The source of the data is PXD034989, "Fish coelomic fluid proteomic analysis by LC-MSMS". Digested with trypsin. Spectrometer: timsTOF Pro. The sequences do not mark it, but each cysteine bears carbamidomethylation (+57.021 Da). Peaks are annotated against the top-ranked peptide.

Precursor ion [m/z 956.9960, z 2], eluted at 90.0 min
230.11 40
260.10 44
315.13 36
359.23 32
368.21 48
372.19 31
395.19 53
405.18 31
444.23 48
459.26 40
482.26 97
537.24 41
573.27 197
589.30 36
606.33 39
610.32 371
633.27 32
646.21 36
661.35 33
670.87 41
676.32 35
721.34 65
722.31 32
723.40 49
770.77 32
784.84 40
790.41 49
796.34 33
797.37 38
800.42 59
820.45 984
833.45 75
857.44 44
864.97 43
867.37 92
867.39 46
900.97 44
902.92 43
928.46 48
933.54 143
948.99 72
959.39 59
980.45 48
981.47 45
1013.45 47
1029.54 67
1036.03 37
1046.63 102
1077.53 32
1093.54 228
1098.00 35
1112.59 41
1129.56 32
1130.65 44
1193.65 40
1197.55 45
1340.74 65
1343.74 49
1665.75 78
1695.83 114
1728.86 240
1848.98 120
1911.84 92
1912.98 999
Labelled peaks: y4 (482.26), y6 +GA (610.32), y7 +I (723.40), y8 +P (820.45), y9 +L (933.54), y10 +I (1046.63), y11 +M(ox) (1193.65), y12 +F (1340.74), y12^2 (670.87), y15 +MQE (1728.86), b4 (444.23), b5 +E (573.27), b7 +FM(ox) (867.37), b8 +I (980.45), b9 +L (1093.54), y14-18^2 (790.41), b9-64 (1029.54), precursor (1912.98), int QEF (405.18), int EFM(ox)I (537.24)
Top candidate: LAMQEFM(ox)ILPIGASTFK
Reliability: 99%
Elemental formula: C88H141N19O24S2 | Monoisotopic mass: 1911.9838 Da | Precursor error: -3.3 ppm | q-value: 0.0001 | Stretches of unproven order: L1-A2, M3-Q4, G12-A13, S14-K17